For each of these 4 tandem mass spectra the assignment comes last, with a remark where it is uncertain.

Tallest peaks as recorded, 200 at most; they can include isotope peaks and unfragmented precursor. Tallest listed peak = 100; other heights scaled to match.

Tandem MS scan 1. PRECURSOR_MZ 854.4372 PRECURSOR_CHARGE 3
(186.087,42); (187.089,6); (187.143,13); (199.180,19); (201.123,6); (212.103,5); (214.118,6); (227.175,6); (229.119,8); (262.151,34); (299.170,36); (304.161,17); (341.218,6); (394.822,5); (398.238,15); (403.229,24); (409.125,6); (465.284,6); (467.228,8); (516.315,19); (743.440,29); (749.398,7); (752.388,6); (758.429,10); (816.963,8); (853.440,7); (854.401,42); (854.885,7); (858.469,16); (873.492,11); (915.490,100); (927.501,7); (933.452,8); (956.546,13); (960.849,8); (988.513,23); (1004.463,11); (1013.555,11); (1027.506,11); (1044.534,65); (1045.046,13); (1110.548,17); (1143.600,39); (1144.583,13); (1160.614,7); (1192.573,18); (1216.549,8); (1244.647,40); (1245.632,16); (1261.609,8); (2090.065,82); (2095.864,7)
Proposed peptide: GQLVQEFSDVNVTVEGDQVLVER via the M+1 peak
Probability: 99%
From protein: Large ribosomal subunit protein uL6 (rplF, A5FN06); Protein positions: 31-53
What each peak is: 186.087 b2, 187.089 b2 iso1, 201.123 internal VT, 214.118 internal VN, 229.119 internal VE, 299.170 b3, 304.161 y2, 341.218 internal QLV, 398.238 b4, 403.229 y3, 516.315 y4, 743.440 y6, 858.469 y7, 915.490 y8, 1004.463 b9, 1027.506 y9-NH3, 1044.534 y9, 1143.600 y10, 1244.647 y11

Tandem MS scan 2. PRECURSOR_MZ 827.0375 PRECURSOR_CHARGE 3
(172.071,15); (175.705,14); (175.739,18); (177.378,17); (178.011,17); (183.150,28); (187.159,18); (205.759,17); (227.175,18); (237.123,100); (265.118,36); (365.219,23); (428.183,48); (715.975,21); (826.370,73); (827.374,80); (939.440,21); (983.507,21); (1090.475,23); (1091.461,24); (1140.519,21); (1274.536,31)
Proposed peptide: TYYVATNDYLANGGDNM[Oxidation]SFFAK via the M+1 peak
Probability: 60%
What each peak is: 172.071 internal NG, 237.123 a2, 265.118 b2, 365.219 y3, 428.183 b3, 1091.461 b9, 1274.536 y12

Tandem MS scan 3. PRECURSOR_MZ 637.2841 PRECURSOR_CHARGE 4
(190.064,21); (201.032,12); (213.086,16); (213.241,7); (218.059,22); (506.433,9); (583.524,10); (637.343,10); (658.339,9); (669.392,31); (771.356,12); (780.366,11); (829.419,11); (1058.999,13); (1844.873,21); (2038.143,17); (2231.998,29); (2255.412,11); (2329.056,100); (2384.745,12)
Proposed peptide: GC[Carbamidomethyl]PDTD[Carbamidomethyl]GDGIADKDDKC[Carbamidomethyl]PTVAGPK
Probability: 10%
Not ruled out: GC[Carbamidomethyl]PDTDGD[Carbamidomethyl]GIADKDDKC[Carbamidomethyl]PTVAGPK - 10%; GC[Carbamidomethyl]PDTDGDGIAD[Carbamidomethyl]KDDKC[Carbamidomethyl]PTVAGPK - 10%
The peaks do not settle the modification site.
What each peak is, taking the likeliest candidate: 190.064 a2, 213.086 internal PD, 218.059 b2, 658.339 y12++, 669.392 y7, 829.419 y8, 1058.999 y20++, 2231.998 y21, 2329.056 y22

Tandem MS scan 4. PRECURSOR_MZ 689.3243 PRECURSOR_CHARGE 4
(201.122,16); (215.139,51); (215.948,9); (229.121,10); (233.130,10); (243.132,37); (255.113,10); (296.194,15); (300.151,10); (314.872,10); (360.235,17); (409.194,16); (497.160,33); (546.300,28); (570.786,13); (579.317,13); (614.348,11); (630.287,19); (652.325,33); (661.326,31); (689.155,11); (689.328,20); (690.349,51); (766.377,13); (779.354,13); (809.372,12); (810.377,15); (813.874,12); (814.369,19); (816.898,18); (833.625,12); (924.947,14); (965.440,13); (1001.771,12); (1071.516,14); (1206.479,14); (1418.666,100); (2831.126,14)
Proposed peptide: IEGAGMAFESETIDYGTIAHN[Deamidated]ADGKR
Probability: 90%
From protein: DUF1573 domain-containing protein (Fjoh_1722, A5FJ62); Protein positions: 36-61
What each peak is: 215.139 a2, 243.132 b2, 300.151 b3, 360.235 y3, 546.300 y5, 570.786 y11++, 630.287 b7, 652.325 y12++, 661.326 y6, 766.377 y14++, 816.898 y15++, 924.947 y17++, 1418.666 y13

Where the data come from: In terms of species, the sample is from Flavobacterium johnsoniae. The protease used was trypsin. The instrument in this experiment was Q Exactive Plus. Charge deconvolution was applied to those fragments whose charge was readable.